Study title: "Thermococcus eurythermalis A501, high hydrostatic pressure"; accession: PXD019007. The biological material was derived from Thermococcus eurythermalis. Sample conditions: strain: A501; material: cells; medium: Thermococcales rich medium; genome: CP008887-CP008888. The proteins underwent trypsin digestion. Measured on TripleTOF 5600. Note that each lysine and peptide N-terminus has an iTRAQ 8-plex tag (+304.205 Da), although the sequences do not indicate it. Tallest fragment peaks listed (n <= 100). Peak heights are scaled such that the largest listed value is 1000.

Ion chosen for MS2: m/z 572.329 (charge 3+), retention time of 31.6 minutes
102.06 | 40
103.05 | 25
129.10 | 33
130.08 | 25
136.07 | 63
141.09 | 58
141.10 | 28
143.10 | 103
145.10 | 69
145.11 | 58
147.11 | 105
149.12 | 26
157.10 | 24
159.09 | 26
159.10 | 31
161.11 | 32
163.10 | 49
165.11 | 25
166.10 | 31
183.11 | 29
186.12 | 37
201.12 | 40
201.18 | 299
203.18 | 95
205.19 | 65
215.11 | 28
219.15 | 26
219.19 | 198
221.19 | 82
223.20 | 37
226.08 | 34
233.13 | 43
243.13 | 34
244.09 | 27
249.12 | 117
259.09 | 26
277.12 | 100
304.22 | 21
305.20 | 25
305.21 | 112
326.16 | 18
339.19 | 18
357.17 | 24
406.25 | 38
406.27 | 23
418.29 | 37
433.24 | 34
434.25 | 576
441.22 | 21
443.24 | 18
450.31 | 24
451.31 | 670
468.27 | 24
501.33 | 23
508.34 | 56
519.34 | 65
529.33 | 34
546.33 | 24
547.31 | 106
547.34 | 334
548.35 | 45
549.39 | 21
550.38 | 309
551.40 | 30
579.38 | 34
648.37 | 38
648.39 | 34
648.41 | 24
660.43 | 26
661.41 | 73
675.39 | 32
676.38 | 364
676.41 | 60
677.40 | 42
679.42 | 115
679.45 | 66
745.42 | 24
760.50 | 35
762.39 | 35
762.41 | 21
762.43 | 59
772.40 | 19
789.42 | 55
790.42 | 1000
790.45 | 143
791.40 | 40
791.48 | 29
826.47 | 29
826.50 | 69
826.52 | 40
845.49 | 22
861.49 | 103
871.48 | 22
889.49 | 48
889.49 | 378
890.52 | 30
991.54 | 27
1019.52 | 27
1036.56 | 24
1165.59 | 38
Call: ELENVFEVK
Assignment confidence: 99%
Formula: C64[13C]14H127N17[15N]2O23
Calculated monoisotopic mass: 1713.9763 Da
Bond coverage: 8 of 8
From protein: Glutamate synthase (TEU_09830, A0A097QVY2)
Location: 77-85
Order not fixed by the main ion series: none
Peak labels:
451.31 → y1
550.38 → y2
679.42 → y3
826.50 → y4
434.25 → b1
547.34 → b2
676.38 → b3
790.42 → b4
889.49 → b5
1036.56 → b6
1165.59 → b7
661.41 → y3-H2O
529.33 → b2-H2O
772.40 → b4-H2O
871.48 → b5-H2O
1019.52 → b6-NH3
406.25 → a1
519.34 → a2
648.39 → a3
861.49 → a5
226.08 → EN-H2O internal
243.13 → LE internal
244.09 → EN internal
249.12 → FE-CO internal
277.12 → FE internal
357.17 → LEN internal
102.06 → imm E